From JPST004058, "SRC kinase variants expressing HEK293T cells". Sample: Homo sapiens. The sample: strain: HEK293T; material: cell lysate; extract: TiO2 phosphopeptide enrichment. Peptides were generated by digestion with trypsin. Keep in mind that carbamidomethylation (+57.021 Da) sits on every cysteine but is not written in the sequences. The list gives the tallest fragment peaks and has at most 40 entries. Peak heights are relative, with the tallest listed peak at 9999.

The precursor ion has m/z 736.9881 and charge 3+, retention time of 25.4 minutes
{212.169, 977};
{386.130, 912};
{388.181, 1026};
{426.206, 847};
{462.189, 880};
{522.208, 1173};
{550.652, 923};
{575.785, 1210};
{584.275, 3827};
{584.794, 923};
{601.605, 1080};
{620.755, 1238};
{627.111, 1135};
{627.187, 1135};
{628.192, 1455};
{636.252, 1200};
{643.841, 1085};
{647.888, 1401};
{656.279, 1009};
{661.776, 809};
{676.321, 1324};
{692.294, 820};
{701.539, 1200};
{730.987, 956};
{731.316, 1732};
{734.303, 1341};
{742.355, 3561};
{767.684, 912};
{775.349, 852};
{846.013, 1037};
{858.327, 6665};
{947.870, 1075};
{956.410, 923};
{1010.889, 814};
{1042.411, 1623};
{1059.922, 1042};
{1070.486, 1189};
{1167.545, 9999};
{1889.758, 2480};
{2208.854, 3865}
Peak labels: 742.355 -> y6 | 1070.486 -> y9 | 1167.545 -> y10 | 584.275 -> y10^2+ | 676.321 -> y12^2+ | 858.327 -> b7 | 1042.411 -> b9 | 734.303 -> b13^2+ | 730.987 -> p-18^3+ | 731.316 -> p-17^3+
Interpretation: HYSPEDEPSPEAQPIAAY[Phospho]K - 60%; else something unlisted - 40%